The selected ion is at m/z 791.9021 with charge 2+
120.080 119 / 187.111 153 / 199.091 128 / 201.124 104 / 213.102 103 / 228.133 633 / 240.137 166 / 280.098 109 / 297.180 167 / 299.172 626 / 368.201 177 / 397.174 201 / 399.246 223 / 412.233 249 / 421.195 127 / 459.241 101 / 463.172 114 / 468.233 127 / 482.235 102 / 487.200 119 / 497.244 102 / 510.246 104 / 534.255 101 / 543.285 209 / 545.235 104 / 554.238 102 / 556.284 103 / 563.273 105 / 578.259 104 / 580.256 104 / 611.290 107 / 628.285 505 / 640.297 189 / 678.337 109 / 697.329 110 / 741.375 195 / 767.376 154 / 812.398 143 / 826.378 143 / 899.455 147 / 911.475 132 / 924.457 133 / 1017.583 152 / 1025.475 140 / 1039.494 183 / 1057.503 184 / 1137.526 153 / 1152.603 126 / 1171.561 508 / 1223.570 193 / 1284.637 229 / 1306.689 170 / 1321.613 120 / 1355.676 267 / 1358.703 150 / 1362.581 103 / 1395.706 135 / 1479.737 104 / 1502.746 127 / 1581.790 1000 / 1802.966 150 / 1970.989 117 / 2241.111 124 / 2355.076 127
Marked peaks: 628.285 = y(6); 741.375 = y(7) +I; 812.398 = y(8) +A; 899.455 = y(9) +S; 1057.503 = y(11) +SA; 1171.561 = y(12) +N; 1284.637 = y(13) +L; 1355.676 = y(14) +A; 678.337 = y(14) 2+; 228.133 = b(2) +NL; 299.172 = b(3) +A; 554.238 = y(5)-NH3; 1039.494 = y(11)-H2O
Best match: NLALNSASAIGCHVVN [firm]
Chemical formula: C66H111N21O22S | Monoisotopic mass: 1581.7933 Da | Precursor error: -2.3 ppm | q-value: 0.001

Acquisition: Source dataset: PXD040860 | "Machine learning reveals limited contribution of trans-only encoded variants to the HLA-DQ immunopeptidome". Sample source (organism): Homo sapiens. Recorded for this sample: run type: fraction series; strain: IHW09052; material: HLA-homozygous B lymphoblastoid cells; medium: RPMI with 15% fetal bovine serum and sodium pyruvate; extract: HLA-DQ-bound peptides (SPVL3 antibody affinity eluate); fraction: RP-HPLC fraction 21. There was no protease digestion in this experiment. Data were collected on TripleTOF 5600.